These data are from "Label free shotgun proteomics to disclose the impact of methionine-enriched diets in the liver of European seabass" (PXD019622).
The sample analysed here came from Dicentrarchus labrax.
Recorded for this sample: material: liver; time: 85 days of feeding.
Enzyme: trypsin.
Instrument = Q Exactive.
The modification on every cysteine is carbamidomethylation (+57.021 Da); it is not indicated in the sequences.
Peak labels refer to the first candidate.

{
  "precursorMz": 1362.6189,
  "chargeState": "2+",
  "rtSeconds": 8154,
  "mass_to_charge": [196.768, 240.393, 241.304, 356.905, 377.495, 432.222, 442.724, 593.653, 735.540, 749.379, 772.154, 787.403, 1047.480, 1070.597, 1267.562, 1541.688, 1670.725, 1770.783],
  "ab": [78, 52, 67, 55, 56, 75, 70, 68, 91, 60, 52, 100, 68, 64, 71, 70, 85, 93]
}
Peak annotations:
y(4)	432.222
y(8)	787.403
y(10) +ME	1047.480
y(12) +GY	1267.562
y(16)	1770.783
Proposed peptide: LYFAGTETATEWSGYMEGAVQAGER (prob. 60%)
Observed mass: 2723.223 Da